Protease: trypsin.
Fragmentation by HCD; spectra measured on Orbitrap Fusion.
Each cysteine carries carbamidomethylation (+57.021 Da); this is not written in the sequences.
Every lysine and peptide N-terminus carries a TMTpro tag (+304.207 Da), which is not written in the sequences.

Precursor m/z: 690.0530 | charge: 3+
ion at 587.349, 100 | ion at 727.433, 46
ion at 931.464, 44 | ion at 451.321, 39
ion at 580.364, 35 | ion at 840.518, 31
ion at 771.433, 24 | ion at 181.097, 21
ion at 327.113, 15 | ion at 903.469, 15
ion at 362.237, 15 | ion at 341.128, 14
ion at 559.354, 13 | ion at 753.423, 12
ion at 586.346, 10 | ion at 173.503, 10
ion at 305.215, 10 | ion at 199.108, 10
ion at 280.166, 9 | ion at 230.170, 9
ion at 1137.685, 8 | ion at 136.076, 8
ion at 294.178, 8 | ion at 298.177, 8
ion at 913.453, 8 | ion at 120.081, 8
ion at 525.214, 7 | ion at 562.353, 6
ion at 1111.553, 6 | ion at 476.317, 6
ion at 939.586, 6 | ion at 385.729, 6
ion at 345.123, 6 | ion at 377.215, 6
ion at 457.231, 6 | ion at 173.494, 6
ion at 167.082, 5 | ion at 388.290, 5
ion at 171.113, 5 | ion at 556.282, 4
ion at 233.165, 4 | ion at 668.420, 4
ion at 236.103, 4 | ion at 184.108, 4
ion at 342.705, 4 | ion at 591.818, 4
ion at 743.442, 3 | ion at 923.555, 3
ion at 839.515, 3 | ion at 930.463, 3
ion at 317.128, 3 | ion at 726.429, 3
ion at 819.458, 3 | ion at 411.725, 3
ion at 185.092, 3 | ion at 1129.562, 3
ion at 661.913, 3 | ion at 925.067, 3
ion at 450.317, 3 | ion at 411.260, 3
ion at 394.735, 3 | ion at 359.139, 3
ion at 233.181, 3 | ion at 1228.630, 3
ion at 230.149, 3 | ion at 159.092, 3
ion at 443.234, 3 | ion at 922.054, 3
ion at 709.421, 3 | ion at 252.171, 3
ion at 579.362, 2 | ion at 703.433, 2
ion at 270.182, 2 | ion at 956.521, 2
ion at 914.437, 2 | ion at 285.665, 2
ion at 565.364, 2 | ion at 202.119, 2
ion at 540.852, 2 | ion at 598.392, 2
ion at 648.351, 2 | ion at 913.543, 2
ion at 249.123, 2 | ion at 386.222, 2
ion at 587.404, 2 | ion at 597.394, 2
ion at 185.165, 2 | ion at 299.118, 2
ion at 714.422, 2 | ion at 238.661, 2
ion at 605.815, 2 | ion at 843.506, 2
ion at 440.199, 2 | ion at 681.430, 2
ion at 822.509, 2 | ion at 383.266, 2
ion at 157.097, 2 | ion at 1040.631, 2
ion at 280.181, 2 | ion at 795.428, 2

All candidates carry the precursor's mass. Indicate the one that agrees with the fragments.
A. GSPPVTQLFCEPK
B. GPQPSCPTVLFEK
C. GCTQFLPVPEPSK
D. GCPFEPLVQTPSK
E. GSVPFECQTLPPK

Answer: B
b and y ions that find a matching peak: 3 for A, 13 for B, 2 for C, 2 for D and 2 for E.

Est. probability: 0.99
Fragment ions: {"Imm-F": 120.08, "int(PS-28)": 157.10, "int(PS-18)": 167.08, "int(PT-28)": 171.11, "int(PT-18)": 181.10, "int(PS)": 185.09, "int(PT)": 199.11, "int(PTV-18)": 280.17, "int(PTV)": 298.18, "tag ion": 305.22, "int(PSC-18)": 327.11, "int(CPT-18)": 341.13, "int(PSC)": 345.12, "int(CPT)": 359.14, "b1": 362.24, "int(PTVL)": 411.26, "y1": 451.32, "a3": 559.35, "y2-18": 562.35, "y2": 580.36, "b3": 587.35, "y3-18": 709.42, "y3": 727.43, "a5": 743.44, "b5-18": 753.42, "b5": 771.43, "y4-18": 822.51, "y4": 840.52, "a6": 903.47, "b6-18": 913.45, "b6-17": 914.44, "b6": 931.46, "y5": 939.59, "y6": 1040.63, "b8-18": 1111.55, "b8": 1129.56, "y7": 1137.69, "b9": 1228.63}